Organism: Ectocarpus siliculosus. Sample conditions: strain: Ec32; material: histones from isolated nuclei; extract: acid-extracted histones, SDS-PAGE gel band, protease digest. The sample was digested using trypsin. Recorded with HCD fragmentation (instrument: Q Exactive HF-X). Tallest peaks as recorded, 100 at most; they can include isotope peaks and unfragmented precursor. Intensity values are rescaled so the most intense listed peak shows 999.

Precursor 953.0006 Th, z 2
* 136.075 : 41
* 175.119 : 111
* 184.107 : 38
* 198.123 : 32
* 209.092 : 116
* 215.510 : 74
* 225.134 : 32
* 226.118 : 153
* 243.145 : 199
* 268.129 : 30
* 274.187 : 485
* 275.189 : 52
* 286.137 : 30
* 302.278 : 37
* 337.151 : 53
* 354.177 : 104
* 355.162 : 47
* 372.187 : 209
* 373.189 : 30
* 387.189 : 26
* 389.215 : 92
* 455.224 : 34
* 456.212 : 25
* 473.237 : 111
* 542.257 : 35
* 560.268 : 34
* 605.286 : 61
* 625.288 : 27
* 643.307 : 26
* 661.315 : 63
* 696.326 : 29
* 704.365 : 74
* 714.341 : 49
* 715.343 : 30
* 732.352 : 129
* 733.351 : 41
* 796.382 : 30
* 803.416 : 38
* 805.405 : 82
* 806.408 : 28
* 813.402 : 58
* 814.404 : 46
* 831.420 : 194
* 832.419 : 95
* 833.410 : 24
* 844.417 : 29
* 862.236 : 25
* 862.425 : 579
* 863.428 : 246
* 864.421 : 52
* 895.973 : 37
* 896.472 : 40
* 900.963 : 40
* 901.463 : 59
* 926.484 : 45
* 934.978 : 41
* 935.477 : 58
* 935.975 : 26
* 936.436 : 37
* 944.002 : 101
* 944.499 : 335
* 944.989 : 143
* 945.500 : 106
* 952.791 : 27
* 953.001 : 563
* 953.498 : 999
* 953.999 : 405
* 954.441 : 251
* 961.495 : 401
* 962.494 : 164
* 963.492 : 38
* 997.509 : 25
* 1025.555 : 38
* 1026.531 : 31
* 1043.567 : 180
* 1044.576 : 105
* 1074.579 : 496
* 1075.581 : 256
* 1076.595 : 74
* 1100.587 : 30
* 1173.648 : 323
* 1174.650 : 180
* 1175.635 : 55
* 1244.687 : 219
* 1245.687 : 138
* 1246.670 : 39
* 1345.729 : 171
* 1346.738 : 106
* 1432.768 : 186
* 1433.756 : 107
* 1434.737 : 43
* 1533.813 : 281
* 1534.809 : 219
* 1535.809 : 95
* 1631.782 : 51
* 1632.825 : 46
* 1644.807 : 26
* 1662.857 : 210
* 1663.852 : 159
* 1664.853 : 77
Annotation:
175.119  y1 +R
274.187  y2 +V
389.215  y3 +D
605.286  y5 +TD
704.365  y6 +V
805.405  y7 +T
862.425  y8 +G
961.495  y9 +V
1074.579  y10 +L
1173.648  y11 +V
1244.687  y12 +A
1345.729  y13 +T
1432.768  y14 +S
1533.813  y15 +T
1662.857  y16 +E
895.973  y17 2+ +K
243.145  b2 +NK
372.187  b3 +E
473.237  b4 +T
560.268  b5 +S
661.315  b6 +T
732.352  b7 +A
831.420  b8 +V
944.499  b9 +L
1043.567  b10 +V
1100.587  b11 +G
844.417  y8-H2O
225.134  b2-H2O
226.118  b2-NH3
354.177  b3-H2O
355.162  b3-NH3
455.224  b4-H2O
456.212  b4-NH3
542.257  b5-H2O
643.307  b6-H2O
714.341  b7-H2O
813.402  b8-H2O
926.484  b9-H2O
1025.555  b10-H2O
944.002  precursor-H2O 2+
953.001  precursor 2+
275.189  y2 M+1
373.189  b3 M+1
715.343  b7-H2O M+1
733.351  b7 M+1
806.408  y7 M+1
814.404  b8-H2O M+1
832.419  b8 M+1
863.428  y8 M+1
896.472  y17 2+ M+1
945.500  b9 M+1
953.498  precursor 2+ M+1
953.999  precursor 2+ M+2
962.494  y9 M+1
963.492  y9 M+2
1044.576  b10 M+1
1075.581  y10 M+1
1174.650  y11 M+1
1245.687  y12 M+1
1346.738  y13 M+1
1534.809  y15 M+1
1535.809  y15 M+2
1663.852  y16 M+1
1664.853  y16 M+2
Call: NKETSTAVLVGTVTDDVR
Match confidence: 0.99
Other contenders: none close
PTMs: none
Chemical formula: C79H137N23O31
Error: +0.8 ppm
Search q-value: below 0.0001
Residues the ladder does not order: T14-D15